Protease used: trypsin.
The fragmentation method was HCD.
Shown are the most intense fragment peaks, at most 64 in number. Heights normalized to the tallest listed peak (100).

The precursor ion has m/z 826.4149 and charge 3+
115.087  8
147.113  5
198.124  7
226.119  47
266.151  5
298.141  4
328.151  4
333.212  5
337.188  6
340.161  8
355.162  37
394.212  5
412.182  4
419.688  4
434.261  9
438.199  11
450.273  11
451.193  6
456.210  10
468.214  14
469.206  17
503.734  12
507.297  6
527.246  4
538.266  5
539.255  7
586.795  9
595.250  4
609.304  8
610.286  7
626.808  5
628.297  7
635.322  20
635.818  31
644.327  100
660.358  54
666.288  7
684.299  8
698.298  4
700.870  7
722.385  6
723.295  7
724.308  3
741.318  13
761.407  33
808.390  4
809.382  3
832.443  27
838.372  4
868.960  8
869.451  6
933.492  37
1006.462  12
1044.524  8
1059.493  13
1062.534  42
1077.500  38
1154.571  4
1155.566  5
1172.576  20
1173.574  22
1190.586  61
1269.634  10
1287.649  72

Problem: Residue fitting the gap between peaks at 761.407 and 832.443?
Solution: The step is 71.036; alanine (A) has residue mass 71.037 and matches it.

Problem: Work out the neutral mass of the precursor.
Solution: Applying (m/z − 1.00728) × 3 yields 2476.223 Da.

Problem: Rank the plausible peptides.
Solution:
* GGGPAEGSAGPPAALPQQ[+0.9840]TATPETSVK (0.98)

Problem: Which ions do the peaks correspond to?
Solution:
y1: 147.113
internal PQ-CO: 198.124
internal PQ: 226.119
internal PPA: 266.151
internal PAE: 298.141
internal TPE: 328.151
y3: 333.212
internal PPAA: 337.188
b5: 340.161
internal PQQ[+0.9840]: 355.162
y4: 434.261
internal PPAAL: 450.273
b6-H2O: 451.193
internal PQQ[+0.9840]T: 456.210
b6: 469.206
internal PQQ[+0.9840]TA: 527.246
y11-H2O²⁺: 586.795
b8-H2O: 595.250
internal PQQ[+0.9840]TAT: 628.297
y12-H2O²⁺: 635.322
y12-NH3²⁺: 635.818
y12²⁺: 644.327
y6: 660.358
b9-H2O: 666.288
b9: 684.299
y13²⁺: 700.870
b10: 741.318
y7: 761.407
y8: 832.443
b11: 838.372
y17²⁺: 868.960
y9: 933.492
b13: 1006.462
y10-H2O: 1044.524
b14-H2O: 1059.493
y10: 1062.534
b14: 1077.500
b15-H2O: 1172.576
y11-NH3: 1173.574
b15: 1190.586
b16-H2O: 1269.634
b16: 1287.649

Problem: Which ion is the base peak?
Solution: The annotation at m/z 644.327 is y12²⁺, which stands for the last 12 residues (PQQTATPETSVK), charge 2+.

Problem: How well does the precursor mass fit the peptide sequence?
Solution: A theoretical m/z of 826.4100 puts the error at +5.9 ppm.

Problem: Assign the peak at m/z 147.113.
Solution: m/z 147.113 is assigned as y1, that is, the last residue (K), charge 1+.

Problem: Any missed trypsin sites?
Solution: The peptide contains none.